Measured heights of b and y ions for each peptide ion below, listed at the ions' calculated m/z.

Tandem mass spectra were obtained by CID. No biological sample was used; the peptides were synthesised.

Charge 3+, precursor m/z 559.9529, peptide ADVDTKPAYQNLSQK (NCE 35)
187.071   6 "b2"
286.140   6 "b3"
359.198   1 "y6++"
362.203   4 "y3"
401.167   3 "b4"
440.730   2 "y7++"
475.287   2 "y4"
502.214   3 "b5"
524.775   4 "y9++"
545.264   3 "b10++"
588.822   5 "y10++"
589.330   12 "y5"
602.286   2 "b11++"
630.309   2 "b6"
639.346   34 "y11++"
658.828   5 "b12++"
696.859   100 "y12++"
717.389   3 "y6"
746.394   87 "y13++"
766.373   1 "b14++"
803.907   7 "y14++"

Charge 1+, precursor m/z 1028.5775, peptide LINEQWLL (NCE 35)
470.261   2 "b4"
559.324   3 "y4"
598.320   11 "b5"
688.366   2 "y5"
784.399   71 "b6"
802.409   4 "y6"
897.483   100 "b7"
915.493   2 "y7"

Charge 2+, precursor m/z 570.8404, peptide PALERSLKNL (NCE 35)
169.097   6 "b2"
246.145   13 "y2"
282.181   5 "b3"
287.682   2 "y5++"
327.682   2 "b6++"
365.732   6 "y6++"
374.240   10 "y3"
384.224   3 "b7++"
411.224   6 "b4"
448.272   66 "b8++"
487.324   21 "y4"
505.293   100 "b9++"
522.314   12 "y9++"
654.357   4 "b6"
730.457   13 "y6"
767.441   34 "b7"
859.500   9 "y7"
895.536   65 "b8"
972.584   16 "y8"
1009.579   2 "b9"
1043.621   4 "y9"

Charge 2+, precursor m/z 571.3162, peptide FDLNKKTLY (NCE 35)
182.081   6 "y1"
263.103   18 "b2"
295.165   8 "y2"
373.713   1 "b6++"
376.187   4 "b3"
383.727   5 "y6++"
396.213   2 "y3"
424.237   6 "b7++"
440.269   100 "y7++"
480.779   70 "b8++"
490.230   23 "b4"
497.782   24 "y8++"
524.308   12 "y4"
618.325   4 "b5"
652.403   12 "y5"
746.420   15 "b6"
766.446   17 "y6"
847.467   9 "b7"
879.530   12 "y7"
960.551   9 "b8"
994.557   1 "y8"

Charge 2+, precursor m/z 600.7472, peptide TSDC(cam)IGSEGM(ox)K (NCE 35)
189.087   4 "b2"
284.126   1 "y5++"
294.148   1 "y2"
304.114   5 "b3"
351.170   9 "y3"
449.194   3 "y8++"
464.145   10 "b4"
480.212   8 "y4"
506.707   21 "y9++"
550.223   9 "y10++"
567.244   14 "y5"
577.229   25 "b5"
624.266   100 "y6"
634.250   4 "b6"
721.282   2 "b7"
737.350   26 "y7"
850.325   5 "b8"
897.380   18 "y8"
1012.407   25 "y9"
1054.382   4 "b10"

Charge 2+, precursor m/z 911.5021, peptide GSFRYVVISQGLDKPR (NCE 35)
272.172   2 "y2"
400.267   45 "y3"
448.230   4 "b4"
515.294   1 "y4"
611.294   2 "b5"
685.399   3 "y6"
710.362   2 "b6"
765.941   1 "y13++"
775.920   1 "b14++"
809.430   5 "b7"
813.458   2 "y7"
824.446   1 "b15++"
839.475   3 "y14++"
882.991   2 "y15++"
900.490   6 "y8"
922.515   4 "b8"
1009.547   2 "b9"
1013.574   9 "y9"
1112.642   10 "y10"
1137.605   3 "b10"
1194.627   3 "b11"
1211.711   7 "y11"
1307.711   3 "b12"
1374.774   10 "y12"
1422.738   100 "b13"
1550.833   7 "b14"
1647.885   1 "b15"

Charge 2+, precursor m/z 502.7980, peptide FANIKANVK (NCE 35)
147.113   5 "y1"
219.113   17 "b2"
246.181   9 "y2"
280.182   1 "y5++"
287.671   2 "b5++"
333.156   47 "b3"
336.724   5 "y6++"
360.224   9 "y3"
380.211   2 "b7++"
393.745   100 "y7++"
429.745   75 "b8++"
431.261   56 "y4"
446.240   18 "b4"
559.356   93 "y5"
574.335   5 "b5"
645.372   10 "b6"
672.440   40 "y6"
759.415   11 "b7"
786.483   58 "y7"
857.520   11 "y8"
858.483   40 "b8"